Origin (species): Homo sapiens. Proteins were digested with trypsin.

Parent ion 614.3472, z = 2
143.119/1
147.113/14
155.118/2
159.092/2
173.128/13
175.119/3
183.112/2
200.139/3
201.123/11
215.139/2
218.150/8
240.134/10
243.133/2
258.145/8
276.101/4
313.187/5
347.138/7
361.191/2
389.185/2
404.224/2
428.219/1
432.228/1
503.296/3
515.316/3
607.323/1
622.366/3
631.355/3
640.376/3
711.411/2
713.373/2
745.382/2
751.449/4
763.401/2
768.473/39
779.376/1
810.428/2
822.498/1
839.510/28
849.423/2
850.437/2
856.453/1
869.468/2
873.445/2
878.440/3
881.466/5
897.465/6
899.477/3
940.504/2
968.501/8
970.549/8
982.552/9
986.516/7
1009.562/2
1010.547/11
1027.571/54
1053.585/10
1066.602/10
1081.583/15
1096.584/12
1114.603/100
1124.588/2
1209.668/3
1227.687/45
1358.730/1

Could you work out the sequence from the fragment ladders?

The precursor is at m/z 614.3472, its charge is 2+, and its neutral mass is 1226.680 Da.

y fragments, read from the C-terminus, starting with one water and one proton (19.018):
y1 147.113: +128.095 = K
y2 218.150: +71.037 = A
y ion 515.316: +297.166 = unidentified residues
y ion 768.473: +253.157 = a gap, perhaps P + R
y ion 839.510: +71.037 = A
y ion 970.549: +131.039 = M
y ion 1027.571: +57.022 = G
y ion 1114.603: +87.032 = S
Beyond the last y ion, up to the whole peptide (MH+): 113.08 = L/I

b-ion ladder, read starting at the N-terminus, from a single proton (1.007):
b2 201.123: +200.116 = a gap, perhaps L/I + S, or T + V
b3 258.145: +57.022 = G
b4 389.185: +131.040 = M
b ion 713.373: +324.188 = unidentified residues
b ion 810.428: +97.055 = P
b ion 897.465: +87.037 = S
b ion 1010.547: +113.082 = L/I
b ion 1081.583: +71.036 = A
From: last b ion; to: whole peptide (MH+ - H2O); difference: 128.09 = K

These singly charged ions give only part of the sequence: LSGMA<gap 253.157>PSLAK. Any L could be I.

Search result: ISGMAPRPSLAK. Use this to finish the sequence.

253.157 = PR (calculated 253.154)
Its calculated mass is 1226.681 Da, and the precursor gives 1226.680.

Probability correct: 99%
Annotated peaks:
1114.603: y11+
1027.571: y10+
1227.687: precursor+
768.473: y7+
839.510: y8+
1081.583: b11+
147.113: y1+
173.128: a2+
1096.584: y11-H2O+
1010.547: b10+
201.123: b2+
1053.585: a11+
240.134: b3-H2O+
982.552: a10+
258.145: b3+
218.150: y2+
970.549: y9+
347.138: int. SGMA
897.465: b9+
276.101: int. SGM
751.449: y7-NH3+
200.139: y2-H2O+
622.366: int. PRPSLA
515.316: y5+
713.373: b7+
361.191: a4+
810.428: b8+
183.112: b2-H2O+
869.468: a9+
1009.562: y10-H2O+
389.185: b4+